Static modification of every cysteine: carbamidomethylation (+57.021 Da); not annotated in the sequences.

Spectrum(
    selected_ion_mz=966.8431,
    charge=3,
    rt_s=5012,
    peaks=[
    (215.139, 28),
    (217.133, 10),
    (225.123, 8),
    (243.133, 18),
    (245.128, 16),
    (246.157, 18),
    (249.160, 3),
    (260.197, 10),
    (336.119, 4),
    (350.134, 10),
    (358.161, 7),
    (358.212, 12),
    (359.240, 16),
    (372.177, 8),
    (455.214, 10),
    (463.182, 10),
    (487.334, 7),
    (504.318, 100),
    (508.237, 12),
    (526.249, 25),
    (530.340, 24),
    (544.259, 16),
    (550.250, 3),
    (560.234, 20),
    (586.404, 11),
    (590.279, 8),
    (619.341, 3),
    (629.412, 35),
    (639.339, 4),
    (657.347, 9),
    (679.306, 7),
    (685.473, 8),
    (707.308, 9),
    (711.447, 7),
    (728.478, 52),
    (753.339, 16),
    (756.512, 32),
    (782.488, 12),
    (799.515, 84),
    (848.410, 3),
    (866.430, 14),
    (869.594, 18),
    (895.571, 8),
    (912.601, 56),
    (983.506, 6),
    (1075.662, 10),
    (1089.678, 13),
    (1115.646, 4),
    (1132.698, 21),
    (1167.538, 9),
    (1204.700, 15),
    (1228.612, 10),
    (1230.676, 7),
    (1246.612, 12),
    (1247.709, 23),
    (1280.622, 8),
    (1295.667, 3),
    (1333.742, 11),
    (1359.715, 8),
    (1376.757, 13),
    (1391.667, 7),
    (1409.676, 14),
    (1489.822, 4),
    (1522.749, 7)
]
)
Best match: EIETAIKSETSGYLEDGYLAVVK(carb)LAR (90%)
Molecular formula: C128H208N32O44; Monoisotopic mass: 2897.5022 Da; Mass error: +1.8 ppm; Matched intensity: 59%; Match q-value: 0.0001; Organism: Dreissena polymorpha; Precursor neutral mass: 2897.507 Da
Peak identities: 246.157 (y2), 359.240 (y3), 530.340 (y4), 629.412 (y5), 728.478 (y6), 799.515 (y7), 912.601 (y8), 1075.662 (y9), 1132.698 (y10), 1247.709 (y11), 1376.757 (y12), 1489.822 (y13), 243.133 (b2), 372.177 (b3), 544.259 (b5), 657.347 (b6), 1246.612 (b12), 1409.676 (b13), 1522.749 (b14), 711.447 (y6-NH3), 782.488 (y7-NH3), 895.571 (y8-NH3), 1115.646 (y10-NH3), 1230.676 (y11-NH3), 1359.715 (y12-NH3), 225.123 (b2-H2O), 455.214 (b4-H2O), 526.249 (b5-H2O), 639.339 (b6-H2O), 983.506 (b9-H2O), 1228.612 (b12-H2O), 1391.667 (b13-H2O), 215.139 (a2), 336.119 (int DGY), 358.161 (int LED)

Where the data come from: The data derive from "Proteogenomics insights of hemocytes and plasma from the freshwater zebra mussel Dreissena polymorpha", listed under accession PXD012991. The sample under study is from Dreissena polymorpha. Protein cleavage by trypsin. These spectra were measured on Q Exactive.